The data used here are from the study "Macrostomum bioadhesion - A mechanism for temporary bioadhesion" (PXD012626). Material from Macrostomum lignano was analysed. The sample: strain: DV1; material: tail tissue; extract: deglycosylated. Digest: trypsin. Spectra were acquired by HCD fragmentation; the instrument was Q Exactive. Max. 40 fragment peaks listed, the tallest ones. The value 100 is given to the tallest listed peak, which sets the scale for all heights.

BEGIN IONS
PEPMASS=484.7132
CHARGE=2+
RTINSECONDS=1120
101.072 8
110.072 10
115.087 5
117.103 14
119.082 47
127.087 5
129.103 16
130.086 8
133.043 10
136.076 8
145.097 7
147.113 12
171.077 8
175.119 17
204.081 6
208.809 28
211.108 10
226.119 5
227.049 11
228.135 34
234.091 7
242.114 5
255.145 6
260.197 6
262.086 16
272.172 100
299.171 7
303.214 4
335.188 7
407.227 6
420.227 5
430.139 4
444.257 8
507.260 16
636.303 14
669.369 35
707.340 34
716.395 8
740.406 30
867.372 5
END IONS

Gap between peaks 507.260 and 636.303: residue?
The interval measures 129.043 and matches glutamate (E), residue mass 129.043.

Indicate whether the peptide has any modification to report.
Yes. What should be reported: carbamidomethylation on C2 and carbamidomethylation on C6.

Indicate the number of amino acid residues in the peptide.
Residue count: 8.

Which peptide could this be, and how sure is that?
TC[+57.0215]AESC[+57.0215]LK
Certainty: 99%

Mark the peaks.
y1 (147.11) | y2 (260.20) | y3 (420.23) | y4 (507.26) | y5 (636.30) | y6 (707.34) | y7 (867.37) | b2 (262.09) | y1-H2O (129.10) | y1-NH3 (130.09) | a2 (234.09) | imm. C(cam) (133.04)
Likely co-fragmented peptide: VQAPQTAPR (2+), giving y1 (175.12) | b2 (228.14) | y2 (272.17) | b3 (299.17) | y4 (444.26) | y6 (669.37) | y7 (740.41)